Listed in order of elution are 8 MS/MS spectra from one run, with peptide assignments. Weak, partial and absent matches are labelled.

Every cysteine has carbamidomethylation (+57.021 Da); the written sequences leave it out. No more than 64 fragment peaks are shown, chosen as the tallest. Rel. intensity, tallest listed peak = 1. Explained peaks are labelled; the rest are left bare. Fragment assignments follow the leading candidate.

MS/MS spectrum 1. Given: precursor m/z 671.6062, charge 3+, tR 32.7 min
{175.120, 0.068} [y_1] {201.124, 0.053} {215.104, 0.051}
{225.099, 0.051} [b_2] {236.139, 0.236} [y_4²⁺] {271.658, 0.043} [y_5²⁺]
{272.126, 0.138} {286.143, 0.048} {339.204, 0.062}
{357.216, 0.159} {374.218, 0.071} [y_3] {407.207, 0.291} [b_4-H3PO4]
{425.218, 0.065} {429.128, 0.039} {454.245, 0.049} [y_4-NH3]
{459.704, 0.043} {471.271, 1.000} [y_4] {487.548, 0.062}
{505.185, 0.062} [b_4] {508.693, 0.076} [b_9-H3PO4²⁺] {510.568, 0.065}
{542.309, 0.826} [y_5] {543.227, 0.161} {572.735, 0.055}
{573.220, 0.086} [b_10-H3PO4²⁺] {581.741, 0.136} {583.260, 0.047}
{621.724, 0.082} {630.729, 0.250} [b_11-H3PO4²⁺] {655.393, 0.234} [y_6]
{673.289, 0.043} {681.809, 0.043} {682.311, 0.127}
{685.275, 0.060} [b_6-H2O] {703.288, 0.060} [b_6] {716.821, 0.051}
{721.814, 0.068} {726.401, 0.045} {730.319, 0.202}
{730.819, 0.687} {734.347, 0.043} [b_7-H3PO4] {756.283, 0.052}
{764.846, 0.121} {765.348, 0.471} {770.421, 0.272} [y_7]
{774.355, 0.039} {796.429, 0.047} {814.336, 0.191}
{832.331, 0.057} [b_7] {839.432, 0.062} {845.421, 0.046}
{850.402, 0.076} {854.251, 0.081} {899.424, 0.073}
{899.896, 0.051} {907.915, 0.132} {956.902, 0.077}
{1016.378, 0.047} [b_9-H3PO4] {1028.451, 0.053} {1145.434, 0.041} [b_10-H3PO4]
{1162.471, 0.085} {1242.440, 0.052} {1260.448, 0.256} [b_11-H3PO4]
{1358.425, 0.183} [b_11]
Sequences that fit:
1. HSS[Phospho]LPTES[Phospho]DEDIAPAQR (likely)
2. HSSLPT[Phospho]ES[Phospho]DEDIAPAQR (long shot)
3. HS[Phospho]SLPTES[Phospho]DEDIAPAQR (long shot)
Localization is not certain.
Species: Mus musculus

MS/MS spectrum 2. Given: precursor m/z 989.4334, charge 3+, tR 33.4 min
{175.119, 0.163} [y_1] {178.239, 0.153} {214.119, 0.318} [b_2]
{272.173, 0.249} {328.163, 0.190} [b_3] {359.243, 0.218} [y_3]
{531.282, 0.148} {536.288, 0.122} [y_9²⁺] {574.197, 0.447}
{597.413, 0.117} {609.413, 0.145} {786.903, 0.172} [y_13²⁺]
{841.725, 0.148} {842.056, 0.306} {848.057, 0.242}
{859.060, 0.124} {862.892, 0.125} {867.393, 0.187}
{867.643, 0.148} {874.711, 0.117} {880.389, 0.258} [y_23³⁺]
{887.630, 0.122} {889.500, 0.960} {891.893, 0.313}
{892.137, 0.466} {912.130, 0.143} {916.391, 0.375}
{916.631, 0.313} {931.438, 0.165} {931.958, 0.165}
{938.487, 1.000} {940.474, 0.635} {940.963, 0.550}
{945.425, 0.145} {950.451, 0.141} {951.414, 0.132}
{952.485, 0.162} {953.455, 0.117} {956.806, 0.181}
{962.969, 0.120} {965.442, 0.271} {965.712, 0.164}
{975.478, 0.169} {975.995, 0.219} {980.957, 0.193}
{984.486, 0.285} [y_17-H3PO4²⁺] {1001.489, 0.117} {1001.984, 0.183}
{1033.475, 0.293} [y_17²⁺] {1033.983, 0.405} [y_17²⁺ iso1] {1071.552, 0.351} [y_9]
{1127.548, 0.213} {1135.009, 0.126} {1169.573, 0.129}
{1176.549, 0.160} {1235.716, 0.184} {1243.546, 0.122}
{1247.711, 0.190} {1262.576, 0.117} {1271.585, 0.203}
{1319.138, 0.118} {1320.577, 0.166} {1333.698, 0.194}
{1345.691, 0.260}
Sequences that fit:
1. VNNPGGCSDPQTS[Phospho]PEM[Oxidation]KPHSYLDAIR (likely)
2. VNNPGGCSDPQT[Phospho]SPEM[Oxidation]KPHSYLDAIR (long shot)
Localization is not certain.
Species: Mus musculus

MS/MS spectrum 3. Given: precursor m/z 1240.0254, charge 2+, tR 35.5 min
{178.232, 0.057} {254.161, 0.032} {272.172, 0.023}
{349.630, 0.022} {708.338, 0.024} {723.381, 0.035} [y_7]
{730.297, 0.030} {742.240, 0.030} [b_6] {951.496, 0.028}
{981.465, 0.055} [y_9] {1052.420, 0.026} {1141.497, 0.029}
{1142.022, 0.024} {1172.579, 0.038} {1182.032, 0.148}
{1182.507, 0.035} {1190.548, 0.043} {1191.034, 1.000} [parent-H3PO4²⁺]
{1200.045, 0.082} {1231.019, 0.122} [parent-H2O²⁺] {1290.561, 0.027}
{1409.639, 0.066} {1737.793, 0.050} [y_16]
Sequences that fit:
1. S[Phospho]RSESDLSQPESDEEGYALSGR (long shot)
2. SRS[Phospho]ESDLSQPESDEEGYALSGR (long shot)
3. SRSES[Phospho]DLSQPESDEEGYALSGR (long shot)
Localization is not certain.

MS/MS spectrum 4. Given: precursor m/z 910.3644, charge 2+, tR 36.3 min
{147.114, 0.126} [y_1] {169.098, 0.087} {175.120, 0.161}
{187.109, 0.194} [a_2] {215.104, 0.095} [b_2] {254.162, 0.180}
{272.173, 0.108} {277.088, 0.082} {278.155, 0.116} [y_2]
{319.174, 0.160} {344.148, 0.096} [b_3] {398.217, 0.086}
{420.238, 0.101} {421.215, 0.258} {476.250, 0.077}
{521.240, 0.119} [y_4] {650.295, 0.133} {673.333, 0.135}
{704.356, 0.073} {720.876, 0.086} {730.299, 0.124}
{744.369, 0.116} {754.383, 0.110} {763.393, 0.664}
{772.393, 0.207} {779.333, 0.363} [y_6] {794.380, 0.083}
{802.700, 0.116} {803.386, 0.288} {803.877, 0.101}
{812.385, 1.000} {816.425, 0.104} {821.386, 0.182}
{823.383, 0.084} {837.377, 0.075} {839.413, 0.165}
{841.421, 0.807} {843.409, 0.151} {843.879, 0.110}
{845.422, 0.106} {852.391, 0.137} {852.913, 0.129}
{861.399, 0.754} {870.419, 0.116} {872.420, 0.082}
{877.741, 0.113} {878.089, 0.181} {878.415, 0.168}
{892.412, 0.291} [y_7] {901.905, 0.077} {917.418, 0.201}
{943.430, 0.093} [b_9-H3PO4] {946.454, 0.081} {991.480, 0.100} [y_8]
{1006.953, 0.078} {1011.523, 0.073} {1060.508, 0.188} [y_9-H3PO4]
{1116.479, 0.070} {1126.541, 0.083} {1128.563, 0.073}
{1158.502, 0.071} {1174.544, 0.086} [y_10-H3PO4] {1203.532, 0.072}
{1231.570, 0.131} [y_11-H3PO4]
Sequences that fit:
1. DVEM[Oxidation]GNS[Phospho]VIEENEMK (near certain)
Explained intensity: 18%; Species: Mus musculus

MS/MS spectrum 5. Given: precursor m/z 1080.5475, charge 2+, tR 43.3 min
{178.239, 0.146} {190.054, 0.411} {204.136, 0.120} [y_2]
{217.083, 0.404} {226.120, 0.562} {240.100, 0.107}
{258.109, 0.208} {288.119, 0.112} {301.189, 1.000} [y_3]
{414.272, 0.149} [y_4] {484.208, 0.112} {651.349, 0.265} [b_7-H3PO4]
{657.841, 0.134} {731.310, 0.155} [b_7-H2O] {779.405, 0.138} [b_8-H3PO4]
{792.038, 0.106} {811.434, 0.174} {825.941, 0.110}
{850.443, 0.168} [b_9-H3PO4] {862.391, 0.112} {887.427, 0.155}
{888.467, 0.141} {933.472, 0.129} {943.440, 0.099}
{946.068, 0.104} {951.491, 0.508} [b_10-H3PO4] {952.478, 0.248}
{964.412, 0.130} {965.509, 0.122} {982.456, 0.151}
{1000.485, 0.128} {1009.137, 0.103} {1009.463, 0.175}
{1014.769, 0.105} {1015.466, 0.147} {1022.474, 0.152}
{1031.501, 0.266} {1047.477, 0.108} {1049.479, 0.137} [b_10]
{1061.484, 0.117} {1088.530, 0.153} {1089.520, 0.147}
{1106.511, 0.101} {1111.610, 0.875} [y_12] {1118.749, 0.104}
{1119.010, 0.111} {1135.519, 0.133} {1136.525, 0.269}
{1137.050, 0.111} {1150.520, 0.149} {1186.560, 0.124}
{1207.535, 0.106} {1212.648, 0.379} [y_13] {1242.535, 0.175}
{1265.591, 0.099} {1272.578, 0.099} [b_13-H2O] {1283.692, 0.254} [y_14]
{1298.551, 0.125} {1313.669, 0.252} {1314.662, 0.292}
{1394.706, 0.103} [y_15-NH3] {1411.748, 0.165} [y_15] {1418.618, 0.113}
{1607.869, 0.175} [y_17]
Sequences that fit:
1. AQSVS[Phospho]PVQATPSGGSAQLLPGK (likely)
2. AQS[Phospho]VSPVQATPSGGSAQLLPGK (long shot)
Localization is not certain.
Species: Mus musculus

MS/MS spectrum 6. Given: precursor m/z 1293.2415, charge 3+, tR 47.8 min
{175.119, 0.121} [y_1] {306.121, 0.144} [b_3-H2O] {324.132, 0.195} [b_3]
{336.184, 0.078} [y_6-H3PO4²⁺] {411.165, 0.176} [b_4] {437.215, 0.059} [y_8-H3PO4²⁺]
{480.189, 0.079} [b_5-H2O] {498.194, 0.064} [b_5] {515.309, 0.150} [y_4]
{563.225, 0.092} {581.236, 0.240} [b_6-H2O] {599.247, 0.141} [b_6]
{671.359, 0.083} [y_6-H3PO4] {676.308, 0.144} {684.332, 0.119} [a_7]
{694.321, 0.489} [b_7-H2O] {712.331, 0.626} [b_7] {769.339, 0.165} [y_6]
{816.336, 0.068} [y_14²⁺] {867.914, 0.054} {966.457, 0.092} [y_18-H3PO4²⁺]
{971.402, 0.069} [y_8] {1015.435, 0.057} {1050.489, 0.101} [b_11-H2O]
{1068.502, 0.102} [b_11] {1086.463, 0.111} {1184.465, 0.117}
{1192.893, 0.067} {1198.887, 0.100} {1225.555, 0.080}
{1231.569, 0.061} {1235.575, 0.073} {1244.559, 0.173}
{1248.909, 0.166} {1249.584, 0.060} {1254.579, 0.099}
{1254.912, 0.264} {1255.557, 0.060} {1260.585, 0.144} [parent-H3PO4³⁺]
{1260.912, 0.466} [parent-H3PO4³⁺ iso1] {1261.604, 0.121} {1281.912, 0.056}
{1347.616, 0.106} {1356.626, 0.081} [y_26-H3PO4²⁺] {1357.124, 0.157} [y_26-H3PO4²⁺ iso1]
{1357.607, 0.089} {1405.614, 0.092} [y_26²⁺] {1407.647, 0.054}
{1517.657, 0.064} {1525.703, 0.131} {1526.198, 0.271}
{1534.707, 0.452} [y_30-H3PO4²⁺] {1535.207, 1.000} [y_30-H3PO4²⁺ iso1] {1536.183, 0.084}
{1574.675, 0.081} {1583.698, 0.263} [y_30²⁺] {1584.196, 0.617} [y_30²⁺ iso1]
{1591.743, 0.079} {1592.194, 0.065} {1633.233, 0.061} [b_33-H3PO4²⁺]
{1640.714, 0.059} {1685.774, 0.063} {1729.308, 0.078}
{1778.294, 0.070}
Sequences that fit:
1. GEHSSTLPASTPSYTSGTSPTSLSSLEEDSDSS[Phospho]PSRR (likely)
2. GEHSSTLPASTPSYTSGTSPTSLSSLEEDSDS[Phospho]SPSRR (long shot)
Localization is not certain.
Species: Mus musculus

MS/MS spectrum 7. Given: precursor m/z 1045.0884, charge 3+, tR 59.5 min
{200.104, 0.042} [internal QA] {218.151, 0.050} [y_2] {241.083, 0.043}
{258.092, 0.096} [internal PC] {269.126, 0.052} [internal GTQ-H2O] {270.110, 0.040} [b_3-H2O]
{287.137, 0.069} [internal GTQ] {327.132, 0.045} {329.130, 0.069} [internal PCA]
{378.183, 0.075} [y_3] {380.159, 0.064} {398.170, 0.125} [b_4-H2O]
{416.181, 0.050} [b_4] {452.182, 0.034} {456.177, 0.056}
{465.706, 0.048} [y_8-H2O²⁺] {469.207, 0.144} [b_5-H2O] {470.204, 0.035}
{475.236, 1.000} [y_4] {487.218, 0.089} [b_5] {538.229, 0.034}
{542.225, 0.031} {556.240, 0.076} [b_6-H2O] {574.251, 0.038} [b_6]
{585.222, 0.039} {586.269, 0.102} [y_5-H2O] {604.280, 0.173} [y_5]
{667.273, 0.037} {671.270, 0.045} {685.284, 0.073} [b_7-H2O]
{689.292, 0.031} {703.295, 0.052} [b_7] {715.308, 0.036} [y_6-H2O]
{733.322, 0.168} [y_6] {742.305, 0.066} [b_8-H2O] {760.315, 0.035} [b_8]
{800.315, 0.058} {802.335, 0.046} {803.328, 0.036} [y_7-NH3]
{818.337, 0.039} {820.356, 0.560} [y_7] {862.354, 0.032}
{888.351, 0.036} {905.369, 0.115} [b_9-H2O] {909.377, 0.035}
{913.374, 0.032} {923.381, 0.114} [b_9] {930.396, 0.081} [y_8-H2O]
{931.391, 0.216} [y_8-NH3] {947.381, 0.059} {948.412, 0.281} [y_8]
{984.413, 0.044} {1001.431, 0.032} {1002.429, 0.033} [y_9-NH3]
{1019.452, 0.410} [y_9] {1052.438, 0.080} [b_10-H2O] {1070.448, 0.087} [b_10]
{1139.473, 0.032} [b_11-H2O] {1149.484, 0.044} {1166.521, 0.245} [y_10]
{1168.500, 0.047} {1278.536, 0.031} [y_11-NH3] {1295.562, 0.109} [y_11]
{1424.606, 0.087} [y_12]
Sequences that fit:
1. EGTQASEGYFSQS[Phospho]QEEEFAQSEEPCAK (likely)
2. EGTQASEGYFS[Phospho]QSQEEEFAQSEEPCAK (long shot)
Localization is not certain.
Species: Mus musculus

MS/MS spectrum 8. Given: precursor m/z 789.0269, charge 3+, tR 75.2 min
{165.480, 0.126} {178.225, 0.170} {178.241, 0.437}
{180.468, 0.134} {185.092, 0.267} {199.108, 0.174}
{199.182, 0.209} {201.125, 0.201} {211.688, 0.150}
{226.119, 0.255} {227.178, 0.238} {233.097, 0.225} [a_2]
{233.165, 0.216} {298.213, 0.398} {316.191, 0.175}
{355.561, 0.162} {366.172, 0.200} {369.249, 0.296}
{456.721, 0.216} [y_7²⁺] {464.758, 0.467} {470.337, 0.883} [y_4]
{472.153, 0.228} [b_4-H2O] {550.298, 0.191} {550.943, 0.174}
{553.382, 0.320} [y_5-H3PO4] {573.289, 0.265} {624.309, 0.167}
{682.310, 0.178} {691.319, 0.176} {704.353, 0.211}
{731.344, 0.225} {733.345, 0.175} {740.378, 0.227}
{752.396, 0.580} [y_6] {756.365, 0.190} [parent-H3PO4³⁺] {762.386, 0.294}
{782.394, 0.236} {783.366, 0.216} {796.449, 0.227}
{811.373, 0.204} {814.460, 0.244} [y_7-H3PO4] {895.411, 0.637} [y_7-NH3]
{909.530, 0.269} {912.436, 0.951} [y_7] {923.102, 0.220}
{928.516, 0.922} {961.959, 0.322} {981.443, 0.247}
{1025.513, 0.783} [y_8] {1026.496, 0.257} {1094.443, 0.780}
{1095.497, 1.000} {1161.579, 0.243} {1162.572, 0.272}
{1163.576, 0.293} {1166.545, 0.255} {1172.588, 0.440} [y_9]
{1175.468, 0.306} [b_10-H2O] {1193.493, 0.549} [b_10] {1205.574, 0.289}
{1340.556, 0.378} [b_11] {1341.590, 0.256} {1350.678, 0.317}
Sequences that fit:
1. EMNDMKDTEVFICTT[Phospho]PLLK (very likely)
Explained intensity: 34%; Species: Mus musculus

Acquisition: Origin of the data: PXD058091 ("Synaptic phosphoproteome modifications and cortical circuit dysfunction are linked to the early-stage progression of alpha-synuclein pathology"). This one is from Mus musculus. The sample: strain: C57; material: sensorimotor cortex homogenate; treatment: alpha-synuclein preformed fibrils; time: 3 months post-injection; extract: phosphopeptide enrichment (PolyMAC). The protein sample was treated with trypsin for digestion. Fragment spectra were generated by HCD and measured on Orbitrap Fusion Lumos.